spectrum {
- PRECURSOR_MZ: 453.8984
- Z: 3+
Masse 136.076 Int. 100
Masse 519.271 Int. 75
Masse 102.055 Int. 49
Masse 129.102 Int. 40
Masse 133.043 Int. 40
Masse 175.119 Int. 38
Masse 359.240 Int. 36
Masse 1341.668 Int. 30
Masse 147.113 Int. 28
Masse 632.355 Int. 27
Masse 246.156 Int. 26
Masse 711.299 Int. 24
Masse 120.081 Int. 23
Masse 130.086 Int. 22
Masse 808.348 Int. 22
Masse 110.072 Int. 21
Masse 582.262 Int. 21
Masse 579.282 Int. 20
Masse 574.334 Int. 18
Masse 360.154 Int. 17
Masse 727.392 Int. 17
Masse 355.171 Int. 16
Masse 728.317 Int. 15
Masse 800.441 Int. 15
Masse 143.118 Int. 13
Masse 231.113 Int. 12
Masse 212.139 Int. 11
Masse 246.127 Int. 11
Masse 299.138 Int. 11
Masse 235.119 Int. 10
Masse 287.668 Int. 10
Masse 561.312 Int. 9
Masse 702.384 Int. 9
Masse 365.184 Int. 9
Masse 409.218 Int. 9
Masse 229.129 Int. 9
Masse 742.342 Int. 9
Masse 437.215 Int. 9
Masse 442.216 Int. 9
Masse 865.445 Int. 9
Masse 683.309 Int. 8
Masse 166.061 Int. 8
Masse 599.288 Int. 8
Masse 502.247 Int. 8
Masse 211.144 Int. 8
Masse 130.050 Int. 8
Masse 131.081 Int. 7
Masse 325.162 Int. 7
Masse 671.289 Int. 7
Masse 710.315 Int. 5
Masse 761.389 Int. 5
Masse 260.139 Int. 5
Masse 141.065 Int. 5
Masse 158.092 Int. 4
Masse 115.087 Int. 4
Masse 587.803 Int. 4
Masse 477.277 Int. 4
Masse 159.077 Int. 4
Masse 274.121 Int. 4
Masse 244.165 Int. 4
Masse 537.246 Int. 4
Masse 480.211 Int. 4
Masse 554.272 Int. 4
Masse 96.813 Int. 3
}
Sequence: [+57.0215]-QRQEELC[+57.0215]LAR (confidence 0.60)
Observed mass: 1358.673 Da
Fragment ions: 102.06 is Imm-E, 133.04 is Imm-C(cam), 158.09 is a1, 175.12 is y1, 229.13 is y2-NH3, 246.16 is y2, 260.14 is y4++, 325.16 is b2-NH3, 359.24 is y3, 502.25 is y4-NH3, 519.27 is y4, 582.26 is b4-NH3, 587.80 is y9++, 599.29 is b4, 632.36 is y5, 710.32 is b5-H2O, 711.30 is b5-NH3

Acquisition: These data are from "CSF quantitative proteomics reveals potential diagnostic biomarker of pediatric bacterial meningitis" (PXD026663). Sample source (organism): Homo sapiens. Label-free proteomics of cerebrospinal fluid from children with bacterial meningitis, viral meningitis and non-infected hospital controls. The aim is to find proteins that distinguish bacterial meningitis from the other groups as diagnostic biomarkers. Recorded for this sample: material: cerebrospinal fluid. The digest was prepared with trypsin. Instrument used: Q Exactive. The peak lists were processed by MaxQuant, which moves fragments of known charge to their 1+ m/z.